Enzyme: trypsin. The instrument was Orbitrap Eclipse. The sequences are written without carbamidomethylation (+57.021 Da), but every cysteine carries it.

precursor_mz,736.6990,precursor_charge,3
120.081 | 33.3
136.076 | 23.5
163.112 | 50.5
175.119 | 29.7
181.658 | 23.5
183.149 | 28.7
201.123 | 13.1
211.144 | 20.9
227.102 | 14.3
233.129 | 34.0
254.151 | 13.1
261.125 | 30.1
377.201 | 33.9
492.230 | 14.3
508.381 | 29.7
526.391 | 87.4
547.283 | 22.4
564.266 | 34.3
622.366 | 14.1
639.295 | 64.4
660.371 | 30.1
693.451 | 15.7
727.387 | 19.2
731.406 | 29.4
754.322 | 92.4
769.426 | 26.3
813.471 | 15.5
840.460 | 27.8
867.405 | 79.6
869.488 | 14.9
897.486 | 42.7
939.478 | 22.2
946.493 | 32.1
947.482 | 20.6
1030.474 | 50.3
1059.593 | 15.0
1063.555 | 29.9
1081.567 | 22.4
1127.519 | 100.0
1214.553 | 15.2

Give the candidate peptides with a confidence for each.
1. LPPSINFAGPSPYIDFDAMR [98%]

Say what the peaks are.
  1127.52 y9
  754.32 y6
  867.41 y7
  639.30 y5
  1030.47 y8
  897.49 b9
  564.27 y9++
  233.13 internal PY-CO
  377.20 y3
  120.08 Imm-F
  261.13 internal PY
  1063.56 b11-H2O
  175.12 y1
  183.15 a2
  840.46 b8
  769.43 b7
  136.08 Imm-Y
  1081.57 b11
  211.14 b2
  1214.55 y10
  869.49 a9
  492.23 y4
  622.37 b6
  201.12 internal SI
Likely co-fragmented peptide: IDKNPELEPLLSQAIEAATR (3+, m/z 736.73): y5 547.28, y6 660.37, y7 731.41, b8 939.48, y9 946.49